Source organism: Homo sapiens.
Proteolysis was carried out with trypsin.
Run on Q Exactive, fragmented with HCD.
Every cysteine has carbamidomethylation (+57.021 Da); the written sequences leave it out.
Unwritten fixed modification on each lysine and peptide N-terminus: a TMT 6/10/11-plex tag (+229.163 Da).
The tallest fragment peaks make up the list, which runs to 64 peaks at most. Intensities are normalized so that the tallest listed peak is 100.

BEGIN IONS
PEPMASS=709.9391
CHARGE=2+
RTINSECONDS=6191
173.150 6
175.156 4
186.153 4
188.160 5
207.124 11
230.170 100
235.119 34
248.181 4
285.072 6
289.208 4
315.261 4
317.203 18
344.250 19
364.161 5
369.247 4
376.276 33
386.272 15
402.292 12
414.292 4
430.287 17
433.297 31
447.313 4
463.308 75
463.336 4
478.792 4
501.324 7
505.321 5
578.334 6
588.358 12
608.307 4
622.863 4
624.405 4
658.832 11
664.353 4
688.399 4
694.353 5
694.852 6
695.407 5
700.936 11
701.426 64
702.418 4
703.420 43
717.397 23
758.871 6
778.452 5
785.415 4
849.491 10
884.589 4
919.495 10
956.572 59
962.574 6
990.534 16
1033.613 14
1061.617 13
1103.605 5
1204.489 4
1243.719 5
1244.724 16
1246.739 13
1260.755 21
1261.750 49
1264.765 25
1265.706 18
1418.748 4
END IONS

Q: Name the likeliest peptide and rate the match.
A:
#1 RALASIDSK: near certain

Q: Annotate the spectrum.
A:
376.276,y1
463.308,y2
578.334,y3
778.452,y5
849.491,y6
962.574,y7
1033.613,y8
386.272,b1
956.572,b7
478.792,b7++
624.405,b4-NH3
700.936,p-H2O++
701.426,p-NH3++
230.170,tag ion
Looks chimeric with: SIASEPTEK (2+), giving b2 430.287, b3 501.324, y2 505.321, b4 588.358, y4 703.420, b5 717.397, y6 919.495, y7 990.534